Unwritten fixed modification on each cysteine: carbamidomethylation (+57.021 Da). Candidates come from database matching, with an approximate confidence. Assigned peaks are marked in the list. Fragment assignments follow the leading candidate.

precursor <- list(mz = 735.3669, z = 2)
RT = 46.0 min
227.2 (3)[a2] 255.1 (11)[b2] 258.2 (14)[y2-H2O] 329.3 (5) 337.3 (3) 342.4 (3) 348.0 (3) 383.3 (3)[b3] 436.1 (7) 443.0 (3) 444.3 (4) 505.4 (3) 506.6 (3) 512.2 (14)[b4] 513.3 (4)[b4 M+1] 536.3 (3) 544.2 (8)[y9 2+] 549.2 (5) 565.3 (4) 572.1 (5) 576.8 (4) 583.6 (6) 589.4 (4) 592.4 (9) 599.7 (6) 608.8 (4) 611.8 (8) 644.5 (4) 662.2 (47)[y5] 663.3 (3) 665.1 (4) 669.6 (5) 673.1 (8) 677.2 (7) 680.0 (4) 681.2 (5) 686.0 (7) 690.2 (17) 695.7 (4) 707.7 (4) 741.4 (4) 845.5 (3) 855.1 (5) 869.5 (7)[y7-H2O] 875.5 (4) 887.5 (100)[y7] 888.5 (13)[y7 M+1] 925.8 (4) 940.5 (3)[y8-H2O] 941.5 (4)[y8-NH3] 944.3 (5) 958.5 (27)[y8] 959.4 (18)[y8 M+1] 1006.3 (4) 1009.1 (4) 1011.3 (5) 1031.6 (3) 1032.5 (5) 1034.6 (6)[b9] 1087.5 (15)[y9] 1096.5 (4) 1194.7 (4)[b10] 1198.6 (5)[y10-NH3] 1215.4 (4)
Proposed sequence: [+27.9949]-LIQEAPKPECEK (probable)
Modified residues: formylation on the N-terminus | Chemical formula: C63H104N16O22S | Calculated monoisotopic mass: 1468.7232 Da | Bonds covered: 7 of 11 | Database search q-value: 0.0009 | From protein: C4b-binding protein beta chain (C4BPB, P20851) | Location: 193-204 | Measured neutral mass: 1468.719 Da | Stretches of unproven order: L1-I2, P6-K7, P8-E9, E11-K12

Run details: The sample analysed here came from Homo sapiens. Experimental condition: material: blood plasma, immunodepleted of 14 abundant proteins. Enzyme used for proteolysis: trypsin. How were the spectra acquired? On LTQ Orbitrap Elite, using CID. Low-resolution MS/MS; allow 0.5 m/z on fragment masses.